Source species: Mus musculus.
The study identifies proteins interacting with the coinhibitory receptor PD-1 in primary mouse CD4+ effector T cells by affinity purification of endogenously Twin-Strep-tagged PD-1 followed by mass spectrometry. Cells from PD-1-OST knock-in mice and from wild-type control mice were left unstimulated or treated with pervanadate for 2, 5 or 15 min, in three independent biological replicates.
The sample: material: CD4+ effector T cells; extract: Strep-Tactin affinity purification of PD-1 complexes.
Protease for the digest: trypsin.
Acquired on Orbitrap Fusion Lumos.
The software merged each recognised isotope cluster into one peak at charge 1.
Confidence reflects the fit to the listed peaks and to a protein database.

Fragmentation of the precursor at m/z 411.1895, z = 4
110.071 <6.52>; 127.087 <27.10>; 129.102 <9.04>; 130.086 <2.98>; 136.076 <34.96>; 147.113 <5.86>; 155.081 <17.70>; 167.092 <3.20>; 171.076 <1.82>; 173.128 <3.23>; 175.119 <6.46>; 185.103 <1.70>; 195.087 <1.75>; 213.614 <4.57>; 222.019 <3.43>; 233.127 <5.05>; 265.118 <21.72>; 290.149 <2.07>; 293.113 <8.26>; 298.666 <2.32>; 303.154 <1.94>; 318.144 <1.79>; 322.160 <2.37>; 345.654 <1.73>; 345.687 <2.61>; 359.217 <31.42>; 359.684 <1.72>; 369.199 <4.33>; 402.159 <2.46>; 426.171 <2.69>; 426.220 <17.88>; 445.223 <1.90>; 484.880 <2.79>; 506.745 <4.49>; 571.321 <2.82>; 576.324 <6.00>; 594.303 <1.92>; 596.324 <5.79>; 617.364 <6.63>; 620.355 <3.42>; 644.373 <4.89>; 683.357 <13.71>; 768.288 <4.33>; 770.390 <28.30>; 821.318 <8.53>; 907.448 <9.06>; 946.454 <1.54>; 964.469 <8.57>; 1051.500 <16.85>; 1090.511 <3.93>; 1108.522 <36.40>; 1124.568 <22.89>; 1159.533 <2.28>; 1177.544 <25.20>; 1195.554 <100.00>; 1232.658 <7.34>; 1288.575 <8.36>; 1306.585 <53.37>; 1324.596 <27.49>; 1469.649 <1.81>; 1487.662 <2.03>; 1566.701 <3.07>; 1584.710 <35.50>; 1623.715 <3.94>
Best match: GPYESGSGHSSGLGH[+57.0215]R [90%]
Mods: carbamidomethylation on H15
Chemical formula: C67H100N24O25
Calculated mass: 1640.7291 Da
Intensity explained: 77%
Species: Homo sapiens
Order not shown by the fragments: G12-L13
Matched peaks: 110.07 imm(H); 127.09 a2; 136.08 imm(Y); 155.08 b2; 167.09 internal-GH-28; 175.12 y1; 185.10 y2^2; 195.09 internal-GH; 213.61 y3^2; 265.12 internal-YE-28; 290.15 a3; 293.11 internal-YE; 298.67 y5^2; 303.15 y8^3; 318.14 b3; 322.16 y9^3; 369.20 y2; 426.22 y3; 445.22 y8-18^2; 596.32 y5; 683.36 y6; 770.39 y7; 907.45 y8; 946.45 y9-18; 964.47 y9; 1051.50 y10; 1090.51 y11-18; 1108.52 y11; 1177.54 y12-18; 1195.55 y12; 1306.59 y13-18; 1324.60 y13; 1469.65 y14-18; 1487.66 y14; 1566.70 y15-18; 1584.71 y15